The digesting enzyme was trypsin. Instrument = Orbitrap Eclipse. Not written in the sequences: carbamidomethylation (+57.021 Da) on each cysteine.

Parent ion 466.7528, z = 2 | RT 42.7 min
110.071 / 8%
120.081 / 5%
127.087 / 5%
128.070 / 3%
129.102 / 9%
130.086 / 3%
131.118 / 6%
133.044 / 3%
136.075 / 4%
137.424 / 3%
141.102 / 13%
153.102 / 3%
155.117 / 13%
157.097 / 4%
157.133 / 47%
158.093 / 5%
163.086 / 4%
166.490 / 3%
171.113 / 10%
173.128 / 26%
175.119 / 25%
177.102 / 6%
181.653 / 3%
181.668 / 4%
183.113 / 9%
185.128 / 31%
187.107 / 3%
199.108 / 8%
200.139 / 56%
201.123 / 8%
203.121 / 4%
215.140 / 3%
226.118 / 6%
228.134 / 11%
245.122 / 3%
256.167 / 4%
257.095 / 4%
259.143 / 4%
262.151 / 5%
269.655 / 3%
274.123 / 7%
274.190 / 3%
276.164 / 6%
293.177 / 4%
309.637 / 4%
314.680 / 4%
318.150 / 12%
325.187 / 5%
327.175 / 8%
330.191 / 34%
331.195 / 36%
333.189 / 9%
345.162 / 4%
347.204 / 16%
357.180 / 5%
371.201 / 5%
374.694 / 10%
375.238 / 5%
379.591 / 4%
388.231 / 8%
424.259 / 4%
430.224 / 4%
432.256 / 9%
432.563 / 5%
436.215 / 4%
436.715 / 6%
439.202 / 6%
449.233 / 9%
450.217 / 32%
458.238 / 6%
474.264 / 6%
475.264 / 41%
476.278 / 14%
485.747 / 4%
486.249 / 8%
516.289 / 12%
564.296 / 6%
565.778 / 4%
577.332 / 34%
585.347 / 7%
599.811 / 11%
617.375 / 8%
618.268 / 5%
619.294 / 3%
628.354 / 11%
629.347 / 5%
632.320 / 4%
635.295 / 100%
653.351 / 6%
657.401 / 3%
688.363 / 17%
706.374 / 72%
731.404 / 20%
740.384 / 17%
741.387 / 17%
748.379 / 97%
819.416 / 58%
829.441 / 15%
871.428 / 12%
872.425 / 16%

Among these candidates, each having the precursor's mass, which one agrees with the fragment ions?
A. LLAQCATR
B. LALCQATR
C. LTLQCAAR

LALCQATR, choice B. Matched b and y ions stand at 6 for A, 11 for B and 3 for C.

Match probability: 99%
Peak labels: y5 (635.295); y6 (748.379); y7 (819.416); a2 (157.133); y4 (475.264); b2 (185.128); y1 (175.119); b7-H2O (740.384); y3 (347.204); y5^2 (318.150); y6^2 (374.694); y2 (276.164); b4 (458.238); y5-NH3 (618.268); y1-NH3 (158.093); y5-NH3^2 (309.637); internal ALC (345.162); y2-NH3 (259.143); immonium C(cam) (133.044)
Probably co-isolated: TPAGVVMSHQNVR (3+), giving b2 (199.108); y2 (274.190); y3 (388.231); y4 (516.289); y5 (653.351); y7 (871.428)